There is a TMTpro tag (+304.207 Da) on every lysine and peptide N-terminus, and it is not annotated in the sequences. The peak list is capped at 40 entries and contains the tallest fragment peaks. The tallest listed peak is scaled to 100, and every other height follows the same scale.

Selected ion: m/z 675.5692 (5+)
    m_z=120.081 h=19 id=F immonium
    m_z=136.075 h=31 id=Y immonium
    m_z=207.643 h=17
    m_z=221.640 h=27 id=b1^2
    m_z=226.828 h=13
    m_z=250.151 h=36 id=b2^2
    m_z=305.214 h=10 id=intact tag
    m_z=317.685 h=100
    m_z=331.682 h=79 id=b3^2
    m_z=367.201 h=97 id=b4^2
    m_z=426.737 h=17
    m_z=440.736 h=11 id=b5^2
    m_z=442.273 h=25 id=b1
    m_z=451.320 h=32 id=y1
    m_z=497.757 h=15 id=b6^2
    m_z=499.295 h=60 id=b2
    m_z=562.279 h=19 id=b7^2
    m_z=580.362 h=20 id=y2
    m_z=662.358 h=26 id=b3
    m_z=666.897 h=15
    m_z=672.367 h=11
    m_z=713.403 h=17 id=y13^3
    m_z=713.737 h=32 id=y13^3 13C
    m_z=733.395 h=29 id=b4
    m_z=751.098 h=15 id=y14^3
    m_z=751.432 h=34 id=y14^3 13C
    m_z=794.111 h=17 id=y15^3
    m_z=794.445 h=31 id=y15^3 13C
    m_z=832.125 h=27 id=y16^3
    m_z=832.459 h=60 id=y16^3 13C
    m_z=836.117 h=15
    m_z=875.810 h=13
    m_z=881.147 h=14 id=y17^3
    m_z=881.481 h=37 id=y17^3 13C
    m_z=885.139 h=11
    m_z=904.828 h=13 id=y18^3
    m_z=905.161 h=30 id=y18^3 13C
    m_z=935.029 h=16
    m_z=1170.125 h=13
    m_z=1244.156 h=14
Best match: HGYAFNELDLGKREPVTEEEK (99%)
Mods: only the fixed ones
Formula: C132[13C]21H240N32[15N]6O46
Mass error: -1.2 ppm
Residues the ladder does not order: D9-E19

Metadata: Proteolysis was carried out with trypsin. Measured on Orbitrap Fusion Lumos.